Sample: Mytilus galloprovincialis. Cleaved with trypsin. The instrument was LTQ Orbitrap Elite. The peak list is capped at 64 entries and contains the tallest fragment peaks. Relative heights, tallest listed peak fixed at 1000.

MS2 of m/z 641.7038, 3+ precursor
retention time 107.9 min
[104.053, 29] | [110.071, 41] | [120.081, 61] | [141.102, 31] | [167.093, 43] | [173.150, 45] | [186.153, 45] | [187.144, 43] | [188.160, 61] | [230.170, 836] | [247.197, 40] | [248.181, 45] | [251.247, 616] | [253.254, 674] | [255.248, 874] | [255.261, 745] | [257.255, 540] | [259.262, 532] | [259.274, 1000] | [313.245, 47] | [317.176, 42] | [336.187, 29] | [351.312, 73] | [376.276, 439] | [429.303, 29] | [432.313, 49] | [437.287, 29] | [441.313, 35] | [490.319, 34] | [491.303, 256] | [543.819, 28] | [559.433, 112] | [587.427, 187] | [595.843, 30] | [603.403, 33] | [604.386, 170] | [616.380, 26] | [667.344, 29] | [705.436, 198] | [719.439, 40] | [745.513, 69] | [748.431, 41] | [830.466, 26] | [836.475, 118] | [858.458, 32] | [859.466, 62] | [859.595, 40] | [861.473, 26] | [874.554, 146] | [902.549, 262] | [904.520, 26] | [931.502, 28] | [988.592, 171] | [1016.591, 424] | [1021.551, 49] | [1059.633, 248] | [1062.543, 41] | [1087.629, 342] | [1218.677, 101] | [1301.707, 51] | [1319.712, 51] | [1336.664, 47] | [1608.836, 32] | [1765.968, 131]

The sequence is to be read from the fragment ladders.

Precursor neutral mass is 1922.090 Da (m/z 641.7038, charge state 3+).

y series, read from the C-terminus, beginning at water plus a proton (19.018):
y1 376.276: +357.258 = K(+229.16)
y2 491.303: +115.027 = D
y3 604.386: +113.083 = L/I
y4 705.436: +101.050 = T
y5 836.475: +131.039 = M
y7 1021.551: +185.076 = possibly A + N, or G + Q
y9 1336.664: +315.113 = possibly E + W
Gap from the last y ion to MH+: 586.43 = K(+229.16) with the terminal +229.16

With a proton (1.007) as the starting point, the b ladder from the N-terminus reads:
b1 587.427: +586.420 = K(+229.16) with the terminal +229.16
b3 902.549: +315.122 = possibly E + W
b4 1016.591: +114.042 = N
b5 1087.629: +71.038 = A
b6 1218.677: +131.048 = M
b7 1319.712: +101.035 = T
Mass difference, last b ion to MH+ minus H2O: 585.37 = unidentified residues

Reading, N- to C-terminus: (tmt)-K(tmt)[gap 315.122]NAMTLDK(tmt) (unresolved stretches are given as masses). Each L may be isoleucine.

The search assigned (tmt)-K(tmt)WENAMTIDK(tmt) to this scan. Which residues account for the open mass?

315.122: WE, 315.122 by calculation
The peptide's calculated mass is 1922.090 Da.

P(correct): 99%
Matched peaks: 104.053 (immonium M), 230.170 (intact tag), 376.276 (y1), 491.303 (y2), 559.433 (a1), 587.427 (b1), 604.386 (y3), 705.436 (y4), 745.513 (a2), 836.475 (y5), 874.554 (a3), 902.549 (b3), 988.592 (a4), 1016.591 (b4), 1021.551 (y7), 1059.633 (a5), 1087.629 (b5), 1218.677 (b6), 1301.707 (b7-H2O), 1319.712 (b7), 1336.664 (y9)